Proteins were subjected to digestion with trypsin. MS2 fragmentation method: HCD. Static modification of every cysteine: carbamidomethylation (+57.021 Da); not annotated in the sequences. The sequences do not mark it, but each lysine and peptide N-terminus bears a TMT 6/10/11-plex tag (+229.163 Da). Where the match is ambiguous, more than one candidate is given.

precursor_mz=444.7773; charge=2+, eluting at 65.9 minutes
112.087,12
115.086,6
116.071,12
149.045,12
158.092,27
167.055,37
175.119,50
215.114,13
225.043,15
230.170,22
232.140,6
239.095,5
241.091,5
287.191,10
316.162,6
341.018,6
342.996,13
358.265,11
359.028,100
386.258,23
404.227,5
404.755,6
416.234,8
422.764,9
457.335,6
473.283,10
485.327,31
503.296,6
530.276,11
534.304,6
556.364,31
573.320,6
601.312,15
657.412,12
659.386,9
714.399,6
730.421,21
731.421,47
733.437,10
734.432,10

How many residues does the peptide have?
7 residues in total.

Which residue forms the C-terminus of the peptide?
R = arginine.

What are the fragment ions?
mz,ion
175.119,y1+
232.140,y2+
404.227,y4+
503.296,y5+
287.191,b1+
386.258,b2+
485.327,b3+
556.364,b4+
657.412,b5+
158.092,y1-NH3+
215.114,y2-NH3+
316.162,y3-NH3+
358.265,a2+
457.335,a3+
112.087,imm R-NH3
230.170,tag ion

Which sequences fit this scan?
GVVATGR (confident, 99%)

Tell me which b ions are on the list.
b1, b2, b3, b4 and b5.

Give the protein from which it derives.
Nucleoside diphosphate kinase (CHLRE_16g650550v5, A8J9H8), residues 81 to 87.

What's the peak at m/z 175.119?
mz=175.119; ion=y1+; description=the last residue (R), charge 1+

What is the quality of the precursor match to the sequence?
The theoretical value, m/z 444.7769, yields a relative error of +1.0 ppm.